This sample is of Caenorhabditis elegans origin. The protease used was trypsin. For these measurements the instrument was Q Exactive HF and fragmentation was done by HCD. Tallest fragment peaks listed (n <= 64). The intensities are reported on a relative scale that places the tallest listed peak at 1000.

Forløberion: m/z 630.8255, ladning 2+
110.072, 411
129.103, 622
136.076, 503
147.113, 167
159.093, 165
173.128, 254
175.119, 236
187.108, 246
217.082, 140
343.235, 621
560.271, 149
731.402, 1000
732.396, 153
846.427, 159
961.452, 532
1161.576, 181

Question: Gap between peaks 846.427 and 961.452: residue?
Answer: The difference is 115.025, which corresponds to aspartate (D), residue mass 115.027.

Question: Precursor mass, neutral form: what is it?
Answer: 1259.636 Da; that is (m/z − 1.00728) times 2.

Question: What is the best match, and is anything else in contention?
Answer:
1) VSLDDPSTAISR | secure

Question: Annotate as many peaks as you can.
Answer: 175.119 y1; 731.402 y7; 846.427 y8; 961.452 y9; 1161.576 y11; 187.108 b2

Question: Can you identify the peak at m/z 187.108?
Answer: Ion: b2. m/z: 187.108. Corresponds to the first 2 residues (VS), charge 1+.